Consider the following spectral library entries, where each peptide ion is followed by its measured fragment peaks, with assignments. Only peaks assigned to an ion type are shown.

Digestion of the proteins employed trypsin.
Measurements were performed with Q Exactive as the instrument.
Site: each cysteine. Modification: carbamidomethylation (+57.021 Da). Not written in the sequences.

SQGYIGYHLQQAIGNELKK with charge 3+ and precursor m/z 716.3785
171.113,0.04 <IG internal>
199.072,0.07 <b2-NH3>
216.098,0.40 <b2>
242.187,0.05 <LK internal>
244.093,0.05 <NE internal>
256.093,0.06 <b3-NH3>
273.119,0.23 <b3>
275.208,0.08 <y2>
301.115,0.05 <GNE internal>
358.151,0.10 <GYH internal>
388.293,0.06 <y3>
414.200,0.04 <IGNE internal>
471.234,0.07 <IGYH internal>
688.400,0.47 <y6>
801.487,0.23 <y7>
872.523,0.19 <y8>
983.551,0.09 <y9-NH3>
1000.585,0.08 <y9>
1111.618,0.17 <y10-NH3>
1128.636,0.27 <y10>
1241.724,0.22 <y11>
1378.774,0.43 <y12>
1541.841,0.04 <y13>
1581.846,0.06 <y14-NH3>
1598.867,0.41 <y14>
1711.952,0.31 <y15>
1875.020,0.05 <y16>
1915.013,0.06 <y17-NH3>
1932.036,1.00 <y17>
P(correct): 99%

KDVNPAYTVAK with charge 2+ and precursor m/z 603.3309
84.080,0.50 <imm K-NH3>
101.108,0.10 <a1>
129.102,1.00 <y1-H2O>
130.086,0.23 <y1-NH3>
136.076,0.06 <imm Y>
147.113,0.40 <y1>
200.138,0.05 <y2-H2O>
201.123,0.06 <y2-NH3>
218.150,0.28 <y2>
226.119,0.18 <b2-H2O>
227.102,0.06 <b2-NH3>
244.129,0.18 <b2>
317.218,0.05 <y3>
325.186,0.06 <b3-H2O>
332.161,0.05 <PAY internal>
343.198,0.21 <b3>
418.266,0.14 <y4>
440.213,0.12 <b4-NH3>
457.238,0.07 <b4>
532.275,0.05 <PAYTV internal>
581.328,0.08 <y5>
594.823,0.06 <precursor-NH3²⁺>
625.329,0.06 <b6>
749.419,0.88 <y7>
788.392,0.06 <b7>
863.463,0.32 <y8>
871.424,0.07 <b8-H2O>
889.444,0.17 <b8>
962.535,0.12 <y9>
1077.566,0.07 <y10>
P(correct): 99%

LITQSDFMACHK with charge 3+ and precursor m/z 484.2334
101.070,0.06 <imm Q>
104.053,0.16 <imm M>
110.072,0.29 <imm H>
129.102,0.30 <y1-H2O>
130.087,0.17 <y1-NH3>
147.113,0.41 <y1>
199.181,0.83 <a2>
227.176,0.12 <b2>
266.162,0.20 <y2-H2O>
284.172,0.32 <y2>
369.135,0.08 <ACH internal>
426.192,0.06 <y3-H2O>
432.173,0.04 <TQSD internal>
444.203,0.32 <y3>
515.240,0.59 <y4>
646.279,0.28 <y5>
793.348,0.50 <y6>
908.380,0.22 <y7>
977.395,0.06 <y8-H2O>
995.409,1.00 <y8>
P(correct): 99%

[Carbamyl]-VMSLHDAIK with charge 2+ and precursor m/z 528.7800
84.081,0.23 <imm K-NH3>
86.097,1.00 <imm L/I>
104.053,0.25 <imm M>
110.072,0.20 <imm H>
115.087,0.36 <a1>
129.103,0.32 <y1-H2O>
130.087,0.16 <y1-NH3>
143.082,0.19 <b1>
147.113,0.27 <y1>
246.127,0.05 <a2>
274.122,0.10 <b2>
292.165,0.06 <y5²⁺>
324.130,0.08 <HDA internal>
331.235,0.05 <y3>
343.144,0.06 <b3-H2O>
437.214,0.06 <LHDA internal>
446.261,0.09 <y4>
453.211,0.06 <SLHD internal>
457.741,0.07 <y8²⁺>
696.405,0.09 <y6>
783.436,0.39 <y7>
914.475,0.14 <y8>
P(correct): 85%